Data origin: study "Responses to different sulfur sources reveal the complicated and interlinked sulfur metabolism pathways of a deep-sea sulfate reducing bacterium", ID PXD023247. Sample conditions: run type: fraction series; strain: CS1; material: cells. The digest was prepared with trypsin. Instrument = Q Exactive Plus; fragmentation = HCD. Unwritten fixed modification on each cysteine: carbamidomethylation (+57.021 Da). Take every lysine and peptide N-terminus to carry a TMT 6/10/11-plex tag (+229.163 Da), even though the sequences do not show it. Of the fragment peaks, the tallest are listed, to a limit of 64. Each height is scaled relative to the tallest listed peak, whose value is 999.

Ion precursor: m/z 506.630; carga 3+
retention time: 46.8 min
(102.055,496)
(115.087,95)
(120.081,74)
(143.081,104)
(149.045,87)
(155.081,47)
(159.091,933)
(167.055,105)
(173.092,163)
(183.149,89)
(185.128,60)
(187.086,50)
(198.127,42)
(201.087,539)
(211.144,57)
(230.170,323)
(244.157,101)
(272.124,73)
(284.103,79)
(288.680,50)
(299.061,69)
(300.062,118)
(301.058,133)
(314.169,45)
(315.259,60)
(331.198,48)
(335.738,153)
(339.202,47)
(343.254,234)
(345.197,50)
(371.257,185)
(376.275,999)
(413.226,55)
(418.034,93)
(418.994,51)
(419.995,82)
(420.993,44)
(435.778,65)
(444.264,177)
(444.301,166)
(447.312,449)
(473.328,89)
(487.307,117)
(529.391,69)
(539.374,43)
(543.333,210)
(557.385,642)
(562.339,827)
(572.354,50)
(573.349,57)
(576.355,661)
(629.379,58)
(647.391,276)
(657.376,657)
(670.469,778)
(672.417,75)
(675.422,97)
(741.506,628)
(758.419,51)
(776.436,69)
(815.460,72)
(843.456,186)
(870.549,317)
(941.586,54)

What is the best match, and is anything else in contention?
1. DVVNWLDAK, 0.99

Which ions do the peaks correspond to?
376.275 → y1
159.091 → immonium W
562.339 → y3
657.376 → b4
447.312 → y2
230.170 → tag ion
543.333 → b3
843.456 → b5
444.264 → b2
675.422 → y4
815.460 → a5
629.379 → a4
345.197 → b1
Apparently also in the isolation window: ITILAEAAEK, charge 3, m/z 506.32; its peaks: b2 444.301, b3 557.385, y3 576.355, y4 647.391, b4 670.469, b5 741.506, y5 776.436, b6 870.549, b7 941.586